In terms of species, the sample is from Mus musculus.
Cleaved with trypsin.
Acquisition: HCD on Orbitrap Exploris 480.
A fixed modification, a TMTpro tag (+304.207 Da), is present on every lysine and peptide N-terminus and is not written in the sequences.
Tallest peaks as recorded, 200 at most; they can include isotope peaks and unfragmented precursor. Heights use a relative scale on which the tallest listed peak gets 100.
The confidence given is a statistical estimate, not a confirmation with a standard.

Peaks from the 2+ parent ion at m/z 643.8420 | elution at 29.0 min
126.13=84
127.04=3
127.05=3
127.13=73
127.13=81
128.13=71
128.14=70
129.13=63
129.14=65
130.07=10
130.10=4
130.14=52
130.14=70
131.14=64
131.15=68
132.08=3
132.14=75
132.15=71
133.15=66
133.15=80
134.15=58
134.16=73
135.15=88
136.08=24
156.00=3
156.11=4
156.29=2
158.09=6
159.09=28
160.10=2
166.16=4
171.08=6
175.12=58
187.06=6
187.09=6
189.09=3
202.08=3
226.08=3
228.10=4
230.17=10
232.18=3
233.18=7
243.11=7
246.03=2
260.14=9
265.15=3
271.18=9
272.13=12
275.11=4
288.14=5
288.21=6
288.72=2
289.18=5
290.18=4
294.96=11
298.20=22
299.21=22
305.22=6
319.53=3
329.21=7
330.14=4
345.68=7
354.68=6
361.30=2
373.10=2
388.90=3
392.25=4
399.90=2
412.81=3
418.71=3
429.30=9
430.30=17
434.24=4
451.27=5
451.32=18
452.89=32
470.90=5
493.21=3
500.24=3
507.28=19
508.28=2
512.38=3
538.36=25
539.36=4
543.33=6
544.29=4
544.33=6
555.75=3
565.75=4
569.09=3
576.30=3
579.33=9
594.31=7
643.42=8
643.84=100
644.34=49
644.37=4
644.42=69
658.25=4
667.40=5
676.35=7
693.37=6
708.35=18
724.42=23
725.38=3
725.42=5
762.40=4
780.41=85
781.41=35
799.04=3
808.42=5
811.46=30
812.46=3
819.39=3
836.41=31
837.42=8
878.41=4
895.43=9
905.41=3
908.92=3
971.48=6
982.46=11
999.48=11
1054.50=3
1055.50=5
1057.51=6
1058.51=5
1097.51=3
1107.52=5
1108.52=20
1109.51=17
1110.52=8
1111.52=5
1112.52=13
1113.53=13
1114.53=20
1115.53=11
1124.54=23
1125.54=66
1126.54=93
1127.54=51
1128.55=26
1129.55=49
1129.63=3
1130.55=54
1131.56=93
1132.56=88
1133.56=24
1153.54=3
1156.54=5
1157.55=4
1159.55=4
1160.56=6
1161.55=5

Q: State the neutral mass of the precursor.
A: Neutral mass: 1285.669 Da; formula: (m/z − 1.00728) × 2.

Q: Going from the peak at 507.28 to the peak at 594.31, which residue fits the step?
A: The interval measures 87.03 and matches serine (S), residue mass 87.03.

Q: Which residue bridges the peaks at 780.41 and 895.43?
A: Taking the difference yields 115.02, in agreement with aspartate (D), residue mass 115.03.

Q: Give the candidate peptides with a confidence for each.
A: SDSNQYIR - firm, 99%

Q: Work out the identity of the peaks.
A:
ion	m/z
p(2+)	643.84
reporter ion	135.15
y6	780.41
reporter ion	126.13
reporter ion	127.13
reporter ion	133.15
reporter ion	132.14
reporter ion	127.13
reporter ion	134.16
reporter ion	128.13
reporter ion	132.15
reporter ion	128.14
reporter ion	130.14
reporter ion	131.15
reporter ion	133.15
reporter ion	129.14
reporter ion	131.14
reporter ion	129.13
y1	175.12
reporter ion	134.15
reporter ion	130.14
p(2+) 13C	644.34
y6 13C	781.41
b5	836.41
imm. Y	136.08
b2	507.28
b4	708.35
b6	999.48
y7	895.43
y2-NH3	271.18
y4	579.33
b5 13C	837.42
b3	594.31
y5-NH3	676.35
a6	971.48
y1-NH3	158.09
cleaved tag	305.22
y5	693.37
y2	288.21
y3	451.27
a5	808.42
y3-NH3	434.24
b1	392.25
int. SNQ	330.14
y7-NH3	878.41
y6-H2O	762.40
b3-H2O	576.30
int. SNQY	493.21
b5-NH3	819.39
b2 13C	508.28

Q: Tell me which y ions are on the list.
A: y1, y2, y3, y4, y5, y6 and y7.